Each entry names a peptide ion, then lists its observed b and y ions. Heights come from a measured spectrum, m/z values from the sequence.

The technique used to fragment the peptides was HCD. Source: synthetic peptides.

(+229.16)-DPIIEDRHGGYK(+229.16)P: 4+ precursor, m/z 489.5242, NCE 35
m/z 116.071 I 44 label y1
m/z 345.197 I 74 label b1
m/z 402.554 I 4 label b8+++
m/z 421.561 I 3 label b9+++
m/z 440.568 I 10 label b10+++
m/z 442.250 I 85 label b2
m/z 444.250 I 7 label y6++
m/z 473.328 I 24 label y2
m/z 522.301 I 29 label y7++
m/z 534.798 I 13 label b7++
m/z 555.334 I 99 label b3
m/z 579.815 I 34 label y8++
m/z 603.327 I 5 label b8++
m/z 614.009 I 56 label b12+++
m/z 631.838 I 3 label b9++
m/z 644.336 I 100 label y9++
m/z 660.349 I 23 label b10++
m/z 668.418 I 8 label b4
m/z 700.878 I 80 label y10++
m/z 741.881 I 5 label b11++
m/z 757.420 I 4 label y11++
m/z 797.461 I 3 label b5
m/z 887.494 I 5 label y6
m/z 912.488 I 4 label b6

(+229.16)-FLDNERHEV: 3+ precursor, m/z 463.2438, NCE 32
m/z 118.086 I 13 label y1
m/z 247.129 I 2 label y2
m/z 270.648 I 5 label y4++
m/z 335.169 I 3 label y5++
m/z 377.239 I 36 label b1
m/z 384.188 I 8 label y3
m/z 392.191 I 24 label y6++
m/z 449.704 I 1 label y7++
m/z 490.323 I 20 label b2
m/z 502.772 I 100 label b6++
m/z 506.246 I 3 label y8++
m/z 540.289 I 10 label y4
m/z 571.301 I 95 label b7++
m/z 605.350 I 57 label b3
m/z 635.823 I 27 label b8++
m/z 669.331 I 6 label y5
m/z 719.393 I 7 label b4
m/z 783.374 I 5 label y6
m/z 848.435 I 7 label b5
m/z 898.401 I 3 label y7
m/z 1004.536 I 4 label b6
m/z 1011.485 I 2 label y8

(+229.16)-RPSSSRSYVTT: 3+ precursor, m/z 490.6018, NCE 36
m/z 120.066 I 100 label y1
m/z 193.639 I 42 label b1++
m/z 221.113 I 62 label y2
m/z 320.182 I 4 label y3
m/z 372.714 I 8 label b5++
m/z 386.271 I 17 label b1
m/z 450.764 I 17 label b6++
m/z 494.280 I 17 label b7++
m/z 575.812 I 67 label b8++
m/z 625.346 I 46 label b9++
m/z 675.870 I 12 label b10++
m/z 813.410 I 12 label y7
m/z 900.442 I 8 label y8
m/z 987.474 I 8 label y9
m/z 1084.527 I 38 label y10

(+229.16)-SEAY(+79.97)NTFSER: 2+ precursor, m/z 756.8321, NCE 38
m/z 175.119 I 100 label y1
m/z 304.162 I 19 label y2
m/z 317.202 I 28 label b1
m/z 391.194 I 31 label y3
m/z 446.245 I 47 label b2
m/z 517.282 I 34 label b3
m/z 538.262 I 20 label y4
m/z 639.310 I 11 label y5
m/z 753.353 I 9 label y6
m/z 760.312 I 23 label b4
m/z 874.355 I 27 label b5
m/z 975.402 I 17 label b6
m/z 996.382 I 4 label y7
m/z 1067.419 I 20 label y8
m/z 1122.471 I 7 label b7
m/z 1196.462 I 4 label y9
m/z 1209.503 I 2 label b8
m/z 1338.545 I 19 label b9

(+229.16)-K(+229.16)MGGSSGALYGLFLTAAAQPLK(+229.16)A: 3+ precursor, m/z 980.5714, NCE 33
m/z 329.228 I 3 label y4++
m/z 447.313 I 12 label y2
m/z 532.302 I 3 label b7++
m/z 560.397 I 3 label y3
m/z 567.821 I 21 label b8++
m/z 587.428 I 3 label b1
m/z 624.363 I 37 label b9++
m/z 657.450 I 94 label y4
m/z 705.894 I 29 label b10++
m/z 734.405 I 100 label b11++
m/z 785.508 I 19 label y5
m/z 790.947 I 94 label b12++
m/z 856.545 I 32 label y6
m/z 864.481 I 71 label b13++
m/z 919.544 I 2 label b5
m/z 921.023 I 36 label b14++
m/z 927.582 I 26 label y7
m/z 971.547 I 22 label b15++
m/z 1006.576 I 2 label b6
m/z 1007.066 I 3 label b16++
m/z 1042.584 I 8 label b17++
m/z 1063.597 I 2 label b7
m/z 1078.103 I 4 label b18++
m/z 1099.667 I 23 label y9
m/z 1134.634 I 6 label b8
m/z 1142.132 I 3 label b19++
m/z 1212.751 I 9 label y10
m/z 1247.718 I 8 label b9
m/z 1359.820 I 6 label y11
m/z 1410.781 I 6 label b10
m/z 1467.803 I 4 label b11
m/z 1529.925 I 2 label y13

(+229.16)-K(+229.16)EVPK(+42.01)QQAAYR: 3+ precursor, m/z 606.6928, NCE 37
m/z 175.119 I 17 label y1
m/z 294.218 I 7 label b1++
m/z 338.182 I 3 label y2
m/z 358.739 I 100 label b2++
m/z 408.273 I 46 label b3++
m/z 409.219 I 4 label y3
m/z 456.800 I 4 label b4++
m/z 480.257 I 7 label y4
m/z 502.270 I 13 label y8++
m/z 541.852 I 19 label b5++
m/z 587.428 I 2 label b1
m/z 605.882 I 17 label b6++
m/z 608.315 I 8 label y5
m/z 669.911 I 11 label b7++
m/z 705.429 I 8 label b8++
m/z 716.471 I 10 label b2
m/z 736.374 I 10 label y6
m/z 740.948 I 5 label b9++
m/z 815.539 I 7 label b3
m/z 822.480 I 3 label b10++
m/z 906.479 I 5 label y7
m/z 1003.532 I 35 label y8
m/z 1102.600 I 4 label y9
m/z 1231.643 I 3 label y10

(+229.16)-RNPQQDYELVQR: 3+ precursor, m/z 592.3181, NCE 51
m/z 175.119 I 65 label y1
m/z 193.639 I 29 label b1++
m/z 250.661 I 9 label b2++
m/z 299.187 I 7 label b3++
m/z 303.178 I 15 label y2
m/z 363.216 I 12 label b4++
m/z 386.271 I 17 label b1
m/z 402.246 I 12 label y3
m/z 404.222 I 1 label y6++
m/z 427.246 I 9 label b5++
m/z 484.759 I 100 label b6++
m/z 500.314 I 8 label b2
m/z 515.330 I 21 label y4
m/z 566.291 I 8 label b7++
m/z 597.367 I 12 label b3
m/z 630.812 I 6 label b8++
m/z 644.373 I 9 label y5
m/z 725.426 I 5 label b4
m/z 807.436 I 15 label y6
m/z 853.484 I 2 label b5
m/z 922.463 I 4 label y7
m/z 968.511 I 12 label b6
m/z 1050.521 I 2 label y8
m/z 1131.574 I 1 label b7
m/z 1260.617 I 2 label b8
m/z 1275.633 I 1 label y10

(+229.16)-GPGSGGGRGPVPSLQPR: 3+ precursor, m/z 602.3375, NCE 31
m/z 175.119 I 10 label y1
m/z 272.172 I 14 label y2
m/z 287.192 I 20 label b1
m/z 349.203 I 17 label y6++
m/z 400.230 I 4 label y3
m/z 428.235 I 80 label b8++
m/z 441.266 I 2 label b3
m/z 456.746 I 18 label b9++
m/z 475.775 I 3 label y9++
m/z 513.314 I 3 label y4
m/z 528.298 I 4 label b4
m/z 554.807 I 32 label b11++
m/z 582.336 I 4 label y11++
m/z 585.319 I 4 label b5
m/z 600.346 I 4 label y5
m/z 639.357 I 7 label y13++
m/z 642.341 I 5 label b6
m/z 646.849 I 23 label b13++
m/z 682.873 I 3 label y14++
m/z 697.399 I 70 label y6
m/z 699.362 I 8 label b7
m/z 703.391 I 30 label b14++
m/z 711.384 I 3 label y15++
m/z 759.910 I 39 label y16++
m/z 767.420 I 100 label b15++
m/z 796.468 I 4 label y7
m/z 815.947 I 13 label b16++
m/z 893.520 I 19 label y8
m/z 950.542 I 43 label y9

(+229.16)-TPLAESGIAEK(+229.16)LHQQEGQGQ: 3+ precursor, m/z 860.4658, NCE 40
m/z 147.076 I 18 label y1
m/z 204.098 I 17 label y2
m/z 331.218 I 100 label b1
m/z 332.156 I 4 label y3
m/z 389.178 I 3 label y4
m/z 428.271 I 1 label b2
m/z 518.221 I 2 label y5
m/z 541.355 I 39 label b3
m/z 612.392 I 40 label b4
m/z 646.279 I 3 label y6
m/z 741.434 I 33 label b5
m/z 774.338 I 1 label y7
m/z 778.458 I 100 label b11++
m/z 828.466 I 17 label b6
m/z 835.000 I 65 label b12++
m/z 885.488 I 76 label b7
m/z 903.530 I 27 label b13++
m/z 911.397 I 8 label y8
m/z 967.559 I 10 label b14++
m/z 998.572 I 20 label b8
m/z 1024.481 I 3 label y9
m/z 1031.589 I 3 label b15++
m/z 1069.609 I 13 label b9
m/z 1096.110 I 2 label b16++
m/z 1124.620 I 3 label b17++
m/z 1125.090 I 3 label y19++
m/z 1198.652 I 18 label b10
m/z 1381.739 I 2 label y10
m/z 1510.781 I 2 label y11
m/z 1581.818 I 2 label y12

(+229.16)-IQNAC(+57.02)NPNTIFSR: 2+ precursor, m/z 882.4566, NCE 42
m/z 175.119 I 76 label y1
m/z 262.151 I 17 label y2
m/z 343.254 I 100 label b1
m/z 409.219 I 27 label y3
m/z 471.313 I 64 label b2
m/z 522.303 I 17 label y4
m/z 585.356 I 59 label b3
m/z 623.351 I 14 label y5
m/z 656.393 I 46 label b4
m/z 816.424 I 40 label b5
m/z 834.447 I 40 label y7
m/z 930.466 I 68 label b6
m/z 948.490 I 11 label y8
m/z 1108.520 I 8 label y9
m/z 1141.562 I 5 label b8
m/z 1179.557 I 12 label y10
m/z 1293.600 I 11 label y11
m/z 1421.659 I 10 label y12

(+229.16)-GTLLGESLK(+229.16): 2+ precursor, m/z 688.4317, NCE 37
m/z 287.192 I 28 label b1
m/z 376.276 I 81 label y1
m/z 388.239 I 75 label b2
m/z 489.360 I 27 label y2
m/z 501.323 I 100 label b3
m/z 576.392 I 61 label y3
m/z 614.407 I 66 label b4
m/z 671.429 I 31 label b5
m/z 705.434 I 17 label y4
m/z 762.456 I 88 label y5
m/z 800.472 I 54 label b6
m/z 875.540 I 44 label y6
m/z 887.504 I 39 label b7
m/z 988.624 I 18 label y7
m/z 1000.588 I 17 label b8
m/z 1089.672 I 9 label y8

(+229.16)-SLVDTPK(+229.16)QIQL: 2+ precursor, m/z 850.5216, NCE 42
m/z 132.102 I 1 label y1
m/z 260.160 I 3 label y2
m/z 317.202 I 98 label b1
m/z 430.286 I 72 label b2
m/z 529.355 I 30 label b3
m/z 600.374 I 22 label b7++
m/z 644.382 I 100 label b4
m/z 664.403 I 27 label b8++
m/z 720.945 I 6 label b9++
m/z 745.429 I 24 label b5
m/z 784.974 I 2 label b10++
m/z 858.561 I 3 label y5
m/z 955.614 I 16 label y6
m/z 1056.661 I 7 label y7
m/z 1171.688 I 8 label y8
m/z 1270.757 I 2 label y9

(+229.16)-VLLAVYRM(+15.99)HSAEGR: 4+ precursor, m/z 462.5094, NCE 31
m/z 175.119 I 6 label y1
m/z 232.140 I 24 label y2
m/z 260.130 I 4 label y5++
m/z 328.659 I 2 label y6++
m/z 329.239 I 35 label b1
m/z 361.183 I 25 label y3
m/z 374.842 I 3 label y9+++
m/z 407.865 I 5 label y10+++
m/z 431.544 I 5 label y11+++
m/z 432.220 I 40 label y4
m/z 442.323 I 100 label b2
m/z 443.595 I 8 label b9+++
m/z 472.606 I 8 label b10+++
m/z 480.227 I 4 label y8++
m/z 496.285 I 1 label b11+++
m/z 519.252 I 34 label y5
m/z 522.842 I 9 label b7++
m/z 539.299 I 2 label b12+++
m/z 555.407 I 65 label b3
m/z 561.759 I 39 label y9++
m/z 596.360 I 10 label b8++
m/z 611.293 I 31 label y10++
m/z 626.444 I 56 label b4
m/z 646.812 I 35 label y11++
m/z 656.311 I 4 label y6
m/z 664.889 I 11 label b9++
m/z 703.354 I 4 label y12++
m/z 725.512 I 6 label b5
m/z 759.896 I 2 label y13++
m/z 803.346 I 1 label y7